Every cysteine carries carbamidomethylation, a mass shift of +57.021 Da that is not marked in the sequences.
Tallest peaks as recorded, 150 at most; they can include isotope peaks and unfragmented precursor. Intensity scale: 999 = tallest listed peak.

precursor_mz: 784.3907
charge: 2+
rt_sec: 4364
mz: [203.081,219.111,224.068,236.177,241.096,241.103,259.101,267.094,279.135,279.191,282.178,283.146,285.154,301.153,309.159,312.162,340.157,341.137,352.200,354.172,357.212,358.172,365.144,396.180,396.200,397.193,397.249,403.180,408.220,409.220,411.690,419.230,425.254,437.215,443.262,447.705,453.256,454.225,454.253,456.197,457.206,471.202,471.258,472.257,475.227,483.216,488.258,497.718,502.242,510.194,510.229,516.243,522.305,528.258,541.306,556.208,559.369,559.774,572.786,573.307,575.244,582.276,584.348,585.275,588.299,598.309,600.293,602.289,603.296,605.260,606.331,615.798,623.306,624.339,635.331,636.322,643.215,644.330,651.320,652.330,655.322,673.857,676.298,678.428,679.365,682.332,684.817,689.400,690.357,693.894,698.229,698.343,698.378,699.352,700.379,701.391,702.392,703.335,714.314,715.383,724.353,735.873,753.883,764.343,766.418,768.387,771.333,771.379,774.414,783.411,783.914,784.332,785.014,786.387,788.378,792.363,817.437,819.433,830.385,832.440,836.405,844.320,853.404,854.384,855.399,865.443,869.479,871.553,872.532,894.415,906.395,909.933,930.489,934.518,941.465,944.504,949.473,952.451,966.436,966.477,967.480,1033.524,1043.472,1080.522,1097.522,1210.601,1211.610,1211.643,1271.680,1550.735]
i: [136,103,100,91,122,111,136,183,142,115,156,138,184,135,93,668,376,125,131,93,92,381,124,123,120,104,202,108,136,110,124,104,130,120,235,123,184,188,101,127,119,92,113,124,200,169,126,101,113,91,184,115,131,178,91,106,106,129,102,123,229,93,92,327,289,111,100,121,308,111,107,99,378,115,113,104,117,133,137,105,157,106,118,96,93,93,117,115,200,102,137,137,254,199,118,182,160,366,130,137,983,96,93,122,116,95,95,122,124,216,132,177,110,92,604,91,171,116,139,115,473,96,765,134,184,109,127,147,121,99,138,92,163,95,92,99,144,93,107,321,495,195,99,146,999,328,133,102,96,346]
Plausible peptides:
- GNSVIMIETLDKM[+15.9949]T	confident, 99%
Formula: C65H114N16O24S2
Theoretical neutral mass: 1566.7633 Da
Cleavages seen: 8 of 13
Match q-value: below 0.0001
Source protein: Small nuclear ribonucleoprotein G (smg1, O74966)
Measured neutral mass: 1566.767 Da
Residues the ladder does not order: G1-S3, D11-T14
Fragment ions:
1097.522 → y9
724.353 → y6
853.404 → y7
358.172 → b4
623.306 → y5
340.157 → b4-H2O
1210.601 → y10
585.275 → b6-NH3
966.477 → y8
443.262 → a5
475.227 → y8-NH3^2
690.357 → y12-NH3^2
1033.524 → y9-CH4SO
454.225 → b5-NH3
510.229 → y4
949.473 → y8-NH3
698.343 → b7-NH3
715.383 → b7
259.101 → b3
301.153 → int(NSV)
1211.610 → y10 M+1
241.096 → b3-H2O
602.289 → b6
471.258 → b5
357.212 → int(LDK)

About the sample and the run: Sample: Schizosaccharomyces pombe 927. Experimental condition: material: mitochondria; extract: anti-cMyc immunoprecipitate. The proteins were cleaved with trypsin. Spectra from timsTOF Pro.